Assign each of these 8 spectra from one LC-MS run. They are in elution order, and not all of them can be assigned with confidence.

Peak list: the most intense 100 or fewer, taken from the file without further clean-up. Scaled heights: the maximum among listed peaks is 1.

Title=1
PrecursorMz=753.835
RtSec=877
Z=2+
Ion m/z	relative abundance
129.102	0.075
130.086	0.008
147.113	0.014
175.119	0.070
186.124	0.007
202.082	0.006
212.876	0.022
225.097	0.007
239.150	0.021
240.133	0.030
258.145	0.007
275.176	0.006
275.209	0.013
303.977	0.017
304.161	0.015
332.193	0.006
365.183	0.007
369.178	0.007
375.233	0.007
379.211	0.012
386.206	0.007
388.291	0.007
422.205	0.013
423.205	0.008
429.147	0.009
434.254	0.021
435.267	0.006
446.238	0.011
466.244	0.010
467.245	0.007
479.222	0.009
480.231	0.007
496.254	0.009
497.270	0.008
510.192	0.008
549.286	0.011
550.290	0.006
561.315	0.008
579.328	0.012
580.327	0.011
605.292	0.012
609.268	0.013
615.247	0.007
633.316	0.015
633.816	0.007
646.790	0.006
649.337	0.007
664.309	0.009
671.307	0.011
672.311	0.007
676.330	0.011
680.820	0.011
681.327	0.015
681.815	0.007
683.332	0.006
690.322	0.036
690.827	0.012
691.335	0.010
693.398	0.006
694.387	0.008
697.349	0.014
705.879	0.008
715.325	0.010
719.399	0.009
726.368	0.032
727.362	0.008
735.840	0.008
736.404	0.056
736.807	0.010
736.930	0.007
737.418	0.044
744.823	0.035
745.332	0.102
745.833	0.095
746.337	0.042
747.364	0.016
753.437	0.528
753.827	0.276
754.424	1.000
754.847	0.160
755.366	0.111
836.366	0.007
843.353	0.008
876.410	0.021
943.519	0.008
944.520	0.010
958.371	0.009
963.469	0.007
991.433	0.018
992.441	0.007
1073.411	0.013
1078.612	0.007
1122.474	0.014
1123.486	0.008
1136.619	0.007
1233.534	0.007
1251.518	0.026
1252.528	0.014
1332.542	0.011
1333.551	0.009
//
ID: KIYEDGDDDMKR with a sodium ion in place of a proton (+21.982 Da) (unlocalised) - 0.30
Ion assignments:
175.119 y1
434.254 y3
549.286 y4
550.290 y4 M+1
664.309 y5
671.307 b5
672.311 b5 M+1
744.823 parent-H2O++
745.332 parent-NH3++
745.833 parent-NH3++ M+1
746.337 parent-NH3++ M+2
753.827 parent++
836.366 y7
843.353 b7
958.371 b8
1073.411 b9
1332.542 b11
1333.551 b11 M+1

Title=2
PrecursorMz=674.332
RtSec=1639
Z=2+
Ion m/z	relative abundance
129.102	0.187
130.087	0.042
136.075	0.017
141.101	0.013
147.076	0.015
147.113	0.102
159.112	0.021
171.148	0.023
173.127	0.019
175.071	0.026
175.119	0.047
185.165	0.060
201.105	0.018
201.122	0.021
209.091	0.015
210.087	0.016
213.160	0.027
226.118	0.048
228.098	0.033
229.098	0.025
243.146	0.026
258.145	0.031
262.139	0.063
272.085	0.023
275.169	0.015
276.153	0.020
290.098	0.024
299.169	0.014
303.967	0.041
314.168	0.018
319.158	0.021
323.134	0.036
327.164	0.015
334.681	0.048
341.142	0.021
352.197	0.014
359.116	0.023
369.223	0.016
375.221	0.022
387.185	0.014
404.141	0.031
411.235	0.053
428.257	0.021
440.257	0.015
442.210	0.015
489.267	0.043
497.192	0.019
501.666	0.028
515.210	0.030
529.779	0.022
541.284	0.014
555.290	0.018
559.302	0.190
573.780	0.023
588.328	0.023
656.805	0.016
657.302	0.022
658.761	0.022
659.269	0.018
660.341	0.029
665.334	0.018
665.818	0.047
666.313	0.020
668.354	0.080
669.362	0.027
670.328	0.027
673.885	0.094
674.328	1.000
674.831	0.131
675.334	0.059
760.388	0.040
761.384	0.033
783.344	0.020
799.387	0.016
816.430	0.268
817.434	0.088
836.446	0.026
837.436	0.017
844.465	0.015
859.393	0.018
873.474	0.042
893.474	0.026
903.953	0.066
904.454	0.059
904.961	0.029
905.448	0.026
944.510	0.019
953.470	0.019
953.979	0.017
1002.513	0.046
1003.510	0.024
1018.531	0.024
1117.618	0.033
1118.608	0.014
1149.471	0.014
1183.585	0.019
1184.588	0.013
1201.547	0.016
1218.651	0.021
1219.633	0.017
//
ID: SSDNKPMVNLDK - 0.99
Ion assignments:
129.102 y1-H2O
130.087 y1-NH3
147.076 a2
147.113 y1
175.071 b2
262.139 y2
272.085 b3-H2O
290.098 b3
375.221 y3
404.141 b4
442.210 int(PMVN)
489.267 y4
515.210 b5-NH3
529.779 y9++
588.328 y5
665.334 parent-H2O++
665.818 parent-NH3++
666.313 parent-NH3++ M+1
674.328 parent++
674.831 parent++ M+1
675.334 parent++ M+2
799.387 y7-NH3
816.430 y7
817.434 y7 M+1
859.393 b8
944.510 y8
1201.547 b11

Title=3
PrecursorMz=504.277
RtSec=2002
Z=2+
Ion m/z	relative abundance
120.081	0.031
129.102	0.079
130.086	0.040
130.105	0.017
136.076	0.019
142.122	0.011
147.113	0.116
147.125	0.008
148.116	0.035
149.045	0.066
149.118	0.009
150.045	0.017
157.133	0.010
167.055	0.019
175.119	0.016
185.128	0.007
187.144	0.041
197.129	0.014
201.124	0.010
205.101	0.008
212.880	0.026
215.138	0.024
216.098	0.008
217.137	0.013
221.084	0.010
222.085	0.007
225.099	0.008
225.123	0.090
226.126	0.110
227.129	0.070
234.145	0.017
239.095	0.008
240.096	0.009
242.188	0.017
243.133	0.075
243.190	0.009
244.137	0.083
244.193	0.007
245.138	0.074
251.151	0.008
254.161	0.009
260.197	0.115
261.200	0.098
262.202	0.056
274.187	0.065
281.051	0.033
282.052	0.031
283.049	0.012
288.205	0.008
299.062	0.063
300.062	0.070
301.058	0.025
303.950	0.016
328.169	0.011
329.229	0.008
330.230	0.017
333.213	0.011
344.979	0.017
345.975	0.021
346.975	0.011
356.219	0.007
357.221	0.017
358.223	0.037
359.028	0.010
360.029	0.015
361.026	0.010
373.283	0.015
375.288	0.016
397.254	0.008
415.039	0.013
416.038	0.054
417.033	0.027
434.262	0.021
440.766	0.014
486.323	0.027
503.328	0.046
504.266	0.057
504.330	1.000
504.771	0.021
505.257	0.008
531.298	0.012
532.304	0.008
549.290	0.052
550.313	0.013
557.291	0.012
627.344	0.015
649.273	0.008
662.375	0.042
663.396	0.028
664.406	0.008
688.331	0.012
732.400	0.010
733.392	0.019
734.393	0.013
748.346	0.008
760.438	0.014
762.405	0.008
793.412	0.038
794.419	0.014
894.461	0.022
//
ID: LTMLN[Deamidated]TVSK - 0.99
Ion assignments:
129.102 y1-H2O
130.086 y1-NH3
130.105 y1-H2O M+1
147.113 y1
148.116 y1 M+1
149.118 y1 M+2
187.144 a2
197.129 b2-H2O
215.138 b2
234.145 y2
328.169 b3-H2O
333.213 y3
434.262 y4
549.290 y5
662.375 y6
793.412 y7
794.419 y7 M+1
894.461 y8

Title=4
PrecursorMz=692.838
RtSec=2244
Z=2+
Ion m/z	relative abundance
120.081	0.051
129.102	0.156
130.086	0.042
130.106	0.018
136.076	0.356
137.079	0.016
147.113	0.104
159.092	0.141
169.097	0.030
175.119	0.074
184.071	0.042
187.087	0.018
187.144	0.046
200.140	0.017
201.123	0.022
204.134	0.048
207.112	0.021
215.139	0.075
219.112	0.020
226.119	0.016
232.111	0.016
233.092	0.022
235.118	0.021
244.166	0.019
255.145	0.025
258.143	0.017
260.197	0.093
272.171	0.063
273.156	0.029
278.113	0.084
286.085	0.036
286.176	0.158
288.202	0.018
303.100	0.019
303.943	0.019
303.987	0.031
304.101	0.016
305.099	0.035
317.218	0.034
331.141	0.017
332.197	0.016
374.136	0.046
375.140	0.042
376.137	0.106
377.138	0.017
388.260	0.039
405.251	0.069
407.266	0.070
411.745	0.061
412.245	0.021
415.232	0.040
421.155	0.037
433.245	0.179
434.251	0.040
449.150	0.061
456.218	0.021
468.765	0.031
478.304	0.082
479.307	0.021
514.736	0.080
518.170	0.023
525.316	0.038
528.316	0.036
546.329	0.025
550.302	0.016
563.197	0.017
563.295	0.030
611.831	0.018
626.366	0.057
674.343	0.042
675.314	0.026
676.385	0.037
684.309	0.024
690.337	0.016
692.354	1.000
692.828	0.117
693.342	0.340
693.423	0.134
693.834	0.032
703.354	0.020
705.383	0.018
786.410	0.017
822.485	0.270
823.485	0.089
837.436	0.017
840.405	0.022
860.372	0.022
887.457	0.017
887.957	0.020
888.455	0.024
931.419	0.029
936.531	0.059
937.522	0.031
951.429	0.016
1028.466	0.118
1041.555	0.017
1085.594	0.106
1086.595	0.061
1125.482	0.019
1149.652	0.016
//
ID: C[Pyro-carbamidomethyl]AAYNPVTHQLK - 0.70
Ion assignments:
129.102 y1-H2O
130.086 y1-NH3
130.106 y1-H2O M+1
136.076 Y immonium
137.079 Y immonium M+1
147.113 y1
260.197 y2
286.085 b3
388.260 y3
411.745 y7++
412.245 y7++ M+1
421.155 a4
449.150 b4
468.765 y8++
525.316 y4
550.302 y9++
563.197 b5
563.295 int(PVTHQ)
626.366 y5
822.485 y7
823.485 y7 M+1
860.372 b8
936.531 y8
1125.482 b10

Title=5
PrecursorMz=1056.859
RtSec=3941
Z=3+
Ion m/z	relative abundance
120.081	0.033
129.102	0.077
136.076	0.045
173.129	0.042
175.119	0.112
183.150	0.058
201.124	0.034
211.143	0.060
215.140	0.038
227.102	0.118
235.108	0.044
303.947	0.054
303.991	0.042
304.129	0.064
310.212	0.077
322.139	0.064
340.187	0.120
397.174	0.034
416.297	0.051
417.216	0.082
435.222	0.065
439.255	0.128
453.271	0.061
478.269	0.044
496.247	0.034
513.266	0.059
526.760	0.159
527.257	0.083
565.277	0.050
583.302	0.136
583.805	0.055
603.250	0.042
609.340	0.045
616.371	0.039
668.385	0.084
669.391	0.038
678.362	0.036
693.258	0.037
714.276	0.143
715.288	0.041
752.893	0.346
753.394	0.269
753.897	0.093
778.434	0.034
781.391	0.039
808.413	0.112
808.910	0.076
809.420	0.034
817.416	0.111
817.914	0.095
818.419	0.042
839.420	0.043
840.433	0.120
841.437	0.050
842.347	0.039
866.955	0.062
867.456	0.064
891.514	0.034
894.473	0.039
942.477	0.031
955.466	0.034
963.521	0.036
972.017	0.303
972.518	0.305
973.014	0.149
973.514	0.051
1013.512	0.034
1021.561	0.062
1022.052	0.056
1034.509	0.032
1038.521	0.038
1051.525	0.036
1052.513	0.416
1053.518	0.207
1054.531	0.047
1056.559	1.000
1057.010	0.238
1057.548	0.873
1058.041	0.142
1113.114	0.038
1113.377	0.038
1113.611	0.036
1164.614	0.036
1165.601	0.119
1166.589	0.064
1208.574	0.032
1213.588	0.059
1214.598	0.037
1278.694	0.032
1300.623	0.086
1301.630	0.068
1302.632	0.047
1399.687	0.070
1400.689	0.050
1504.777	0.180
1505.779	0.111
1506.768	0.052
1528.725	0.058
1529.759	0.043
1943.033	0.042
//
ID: IEGHQLTYDNINKLEVSGFDLGDSFSLR at M+1 - 0.45 / IEGHQLTYDNIN[Deamidated]KLEVSGFDLGDSFSLR - 0.30 / IEGHQLTYDN[Deamidated]INKLEVSGFDLGDSFSLR - 0.10
Ion assignments, assuming the first:
120.081 F immonium
136.076 Y immonium
175.119 y1
215.140 a2
496.247 y9-H2O++
565.277 b5
609.340 y5
678.362 b6
781.391 y7
894.473 y8
942.477 b8
1213.588 y11
1214.598 y11 M+1
1300.623 y12
1301.630 y12 M+1
1302.632 y12 M+2
1399.687 y13
1400.689 y13 M+1
1528.725 y14

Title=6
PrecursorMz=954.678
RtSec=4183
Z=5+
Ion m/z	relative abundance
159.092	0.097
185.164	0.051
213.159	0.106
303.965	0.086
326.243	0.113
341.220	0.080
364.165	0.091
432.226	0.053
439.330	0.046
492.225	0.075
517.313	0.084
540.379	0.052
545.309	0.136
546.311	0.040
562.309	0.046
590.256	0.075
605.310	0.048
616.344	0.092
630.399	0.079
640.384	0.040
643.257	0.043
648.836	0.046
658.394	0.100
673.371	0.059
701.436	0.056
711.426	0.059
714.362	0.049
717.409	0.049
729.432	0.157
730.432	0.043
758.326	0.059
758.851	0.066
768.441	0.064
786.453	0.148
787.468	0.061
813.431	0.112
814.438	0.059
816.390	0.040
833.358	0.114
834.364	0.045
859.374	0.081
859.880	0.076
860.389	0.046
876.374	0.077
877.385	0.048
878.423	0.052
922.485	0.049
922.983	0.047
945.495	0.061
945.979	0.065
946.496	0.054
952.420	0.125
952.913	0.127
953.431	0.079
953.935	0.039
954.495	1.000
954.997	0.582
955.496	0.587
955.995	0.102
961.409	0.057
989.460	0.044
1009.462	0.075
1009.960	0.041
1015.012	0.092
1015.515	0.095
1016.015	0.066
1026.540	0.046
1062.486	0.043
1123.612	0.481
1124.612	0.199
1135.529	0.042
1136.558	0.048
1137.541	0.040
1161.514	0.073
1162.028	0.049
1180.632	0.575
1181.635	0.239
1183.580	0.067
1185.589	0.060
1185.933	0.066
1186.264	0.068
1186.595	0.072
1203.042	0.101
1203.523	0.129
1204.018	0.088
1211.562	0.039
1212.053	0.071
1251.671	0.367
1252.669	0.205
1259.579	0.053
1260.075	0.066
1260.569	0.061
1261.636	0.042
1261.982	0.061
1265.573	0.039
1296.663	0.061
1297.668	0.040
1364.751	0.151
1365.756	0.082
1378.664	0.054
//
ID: VLRAAEQAHLWAELVFLYDKYEEYDNAVLTMMSHPTEAWK at M+1 - 0.50
Ion assignments:
159.092 W immonium
185.164 a2
213.159 b2
545.309 b10++
640.384 b6
768.441 b7

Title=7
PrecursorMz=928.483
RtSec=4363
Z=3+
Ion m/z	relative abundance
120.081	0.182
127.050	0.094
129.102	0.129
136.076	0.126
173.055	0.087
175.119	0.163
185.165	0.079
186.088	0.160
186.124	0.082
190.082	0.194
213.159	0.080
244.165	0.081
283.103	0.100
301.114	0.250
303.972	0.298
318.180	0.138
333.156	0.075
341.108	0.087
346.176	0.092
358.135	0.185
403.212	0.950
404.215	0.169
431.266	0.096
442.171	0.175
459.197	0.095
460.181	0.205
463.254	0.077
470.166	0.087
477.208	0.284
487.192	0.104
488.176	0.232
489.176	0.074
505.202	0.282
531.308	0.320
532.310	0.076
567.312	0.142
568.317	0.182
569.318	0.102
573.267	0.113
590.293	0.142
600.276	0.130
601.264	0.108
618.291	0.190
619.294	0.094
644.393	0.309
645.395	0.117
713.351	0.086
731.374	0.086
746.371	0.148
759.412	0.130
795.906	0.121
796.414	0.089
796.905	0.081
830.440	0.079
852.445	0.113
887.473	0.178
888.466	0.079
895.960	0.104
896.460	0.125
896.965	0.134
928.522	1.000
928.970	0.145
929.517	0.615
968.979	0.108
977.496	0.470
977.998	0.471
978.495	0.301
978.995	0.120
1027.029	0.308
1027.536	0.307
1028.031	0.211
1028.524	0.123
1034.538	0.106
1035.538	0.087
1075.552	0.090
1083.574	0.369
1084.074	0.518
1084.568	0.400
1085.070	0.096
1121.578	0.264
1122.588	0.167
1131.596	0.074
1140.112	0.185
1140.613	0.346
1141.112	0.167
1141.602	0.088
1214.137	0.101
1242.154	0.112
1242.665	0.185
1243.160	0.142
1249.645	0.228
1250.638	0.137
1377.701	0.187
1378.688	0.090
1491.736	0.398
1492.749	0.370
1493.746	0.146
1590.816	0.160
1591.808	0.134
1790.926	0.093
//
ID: N[Deamidated]GQGFILVYSLVNQQSFQDIKPMR - 0.95
Ion assignments:
120.081 F immonium
136.076 Y immonium
173.055 b2
175.119 y1
185.165 int(LV-CO)
186.088 int(GQ)
213.159 int(LV)
283.103 b3-H2O
301.114 b3
318.180 int(GFI)
333.156 int(QGF)
341.108 b4-NH3
358.135 b4
403.212 y3
404.215 y3 M+1
431.266 int(GFIL)
463.254 int(LVYS)
477.208 a5
487.192 b5-H2O
488.176 b5-NH3
489.176 b5-NH3 M+1
505.202 b5
531.308 y4
532.310 y4 M+1
590.293 a6
600.276 b6-H2O
601.264 b6-NH3
618.291 b6
619.294 b6 M+1
644.393 y5
645.395 y5 M+1
713.351 b7-H2O
731.374 b7
746.371 y12++
759.412 y6
795.906 y13++
796.414 y13++ M+1
830.440 b8
852.445 y14++
887.473 y7
895.960 y15++
896.460 y15++ M+1
896.965 y15++ M+2
968.979 y16-NH3++
977.496 y16++
977.998 y16++ M+1
978.495 y16++ M+2
978.995 y16++ M+3
1027.029 y17++
1027.536 y17++ M+1
1028.031 y17++ M+2
1028.524 y17++ M+3
1034.538 y8
1035.538 y8 M+1
1083.574 y18++
1084.074 y18++ M+1
1084.568 y18++ M+2
1085.070 y18++ M+3
1121.578 y9
1122.588 y9 M+1
1131.596 y19-NH3++
1140.112 y19++
1140.613 y19++ M+1
1141.112 y19++ M+2
1242.154 y21++
1242.665 y21++ M+1
1243.160 y21++ M+2
1249.645 y10
1377.701 y11
1491.736 y12
1492.749 y12 M+1
1493.746 y12 M+2
1590.816 y13
1591.808 y13 M+1
1790.926 y15

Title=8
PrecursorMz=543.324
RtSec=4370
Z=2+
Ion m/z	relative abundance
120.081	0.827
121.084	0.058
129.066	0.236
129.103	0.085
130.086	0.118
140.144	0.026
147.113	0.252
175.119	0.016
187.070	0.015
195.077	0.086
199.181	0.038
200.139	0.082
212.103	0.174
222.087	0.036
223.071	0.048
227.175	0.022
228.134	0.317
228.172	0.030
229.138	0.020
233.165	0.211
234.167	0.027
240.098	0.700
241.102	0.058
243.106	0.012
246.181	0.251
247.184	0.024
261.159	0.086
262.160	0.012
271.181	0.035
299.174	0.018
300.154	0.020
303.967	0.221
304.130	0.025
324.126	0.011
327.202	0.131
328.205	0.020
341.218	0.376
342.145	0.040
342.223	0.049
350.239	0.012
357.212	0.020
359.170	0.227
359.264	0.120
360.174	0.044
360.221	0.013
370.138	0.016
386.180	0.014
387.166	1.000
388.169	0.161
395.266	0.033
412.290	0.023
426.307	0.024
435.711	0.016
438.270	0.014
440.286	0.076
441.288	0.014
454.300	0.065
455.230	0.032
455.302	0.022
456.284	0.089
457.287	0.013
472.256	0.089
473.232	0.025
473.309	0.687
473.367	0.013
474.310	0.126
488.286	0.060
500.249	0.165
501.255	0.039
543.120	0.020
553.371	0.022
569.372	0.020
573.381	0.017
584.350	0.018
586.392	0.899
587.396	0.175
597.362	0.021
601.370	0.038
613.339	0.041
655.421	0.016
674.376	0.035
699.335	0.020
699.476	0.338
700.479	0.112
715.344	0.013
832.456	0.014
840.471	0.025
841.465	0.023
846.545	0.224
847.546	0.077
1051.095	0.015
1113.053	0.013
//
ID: QE[Dehydrated]FLINLVK - 0.90
Ion assignments:
120.081 F immonium
121.084 F immonium M+1
129.103 y1-H2O
130.086 y1-NH3
147.113 y1
199.181 int(LI-CO)
200.139 int(IN-CO)
212.103 a2
222.087 b2-H2O
223.071 b2-NH3
227.175 int(LI)
228.134 int(IN)
228.172 y2-H2O
229.138 int(IN) M+1
233.165 int(FL-CO)
234.167 int(FL-CO) M+1
240.098 b2
241.102 b2 M+1
246.181 y2
247.184 y2 M+1
261.159 int(FL)
262.160 int(FL) M+1
327.202 int(NLV)
328.205 int(NLV) M+1
341.218 int(LIN)
342.223 int(LIN) M+1
350.239 y6++
359.170 a3
359.264 y3
360.174 a3 M+1
370.138 b3-NH3
387.166 b3
388.169 b3 M+1
440.286 int(INLV)
441.288 int(INLV) M+1
454.300 int(LINL)
455.302 int(LINL) M+1
456.284 y4-NH3
457.287 y4-NH3 M+1
472.256 a4
473.309 y4
474.310 y4 M+1
488.286 int(FLIN)
500.249 b4
501.255 b4 M+1
586.392 y5
587.396 y5 M+1
613.339 b5
699.476 y6
700.479 y6 M+1
846.545 y7
847.546 y7 M+1

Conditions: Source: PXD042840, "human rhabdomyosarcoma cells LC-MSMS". Sample species: Homo sapiens. Cleaved with trypsin. MS instrument: Q Exactive HF | fragmentation: HCD.